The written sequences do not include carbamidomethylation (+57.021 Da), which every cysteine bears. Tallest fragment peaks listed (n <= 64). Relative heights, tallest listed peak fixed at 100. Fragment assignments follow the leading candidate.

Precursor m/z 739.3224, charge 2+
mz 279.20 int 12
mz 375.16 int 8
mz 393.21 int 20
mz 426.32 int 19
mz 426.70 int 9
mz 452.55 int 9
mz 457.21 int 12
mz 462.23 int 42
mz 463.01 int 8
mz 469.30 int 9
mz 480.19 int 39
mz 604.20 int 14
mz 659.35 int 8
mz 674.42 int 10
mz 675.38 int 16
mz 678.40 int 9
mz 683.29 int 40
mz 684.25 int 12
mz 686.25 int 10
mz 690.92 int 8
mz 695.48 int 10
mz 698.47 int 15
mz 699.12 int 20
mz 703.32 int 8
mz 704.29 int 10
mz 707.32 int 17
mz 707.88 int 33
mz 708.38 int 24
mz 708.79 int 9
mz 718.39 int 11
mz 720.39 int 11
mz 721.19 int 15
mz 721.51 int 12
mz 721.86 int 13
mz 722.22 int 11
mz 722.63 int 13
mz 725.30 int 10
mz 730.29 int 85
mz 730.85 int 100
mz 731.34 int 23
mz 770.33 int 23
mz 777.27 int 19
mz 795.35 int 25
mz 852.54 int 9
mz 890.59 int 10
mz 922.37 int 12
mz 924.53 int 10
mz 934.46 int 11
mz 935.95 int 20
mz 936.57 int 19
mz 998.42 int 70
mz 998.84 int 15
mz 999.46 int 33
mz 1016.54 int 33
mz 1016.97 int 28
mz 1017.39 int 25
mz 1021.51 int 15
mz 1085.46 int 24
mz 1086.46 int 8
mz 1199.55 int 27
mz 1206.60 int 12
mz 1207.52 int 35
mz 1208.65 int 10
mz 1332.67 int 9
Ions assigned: 730.29 [prec-H2O^2+]; 998.42 [y8]; 462.23 [b4-H2O]; 683.29 [y5]; 480.19 [b4]; 1199.55 [y10]; 795.35 [b7]; 708.38 [b6]; 1085.46 [y9]; 770.33 [y6]; 393.21 [b3]; 777.27 [b7-H2O]; 1021.51 [b9]; 279.20 [b2]; 457.21 [y3]; 684.25 [y5 M+1]; 375.16 [b3-H2O]; 1086.46 [y9 M+1]
Ranking:
1. [Formyl]-HINSPMSPEYM[Oxidation]K: 80%
Measured neutral mass: 1476.630 Da

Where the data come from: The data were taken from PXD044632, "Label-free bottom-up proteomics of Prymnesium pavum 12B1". Species of origin: Prymnesium parvum. Enzyme used for proteolysis: trypsin. Fragmentation by CID; spectra measured on Orbitrap Fusion. Low-resolution MS/MS; allow 0.5 m/z on fragment masses.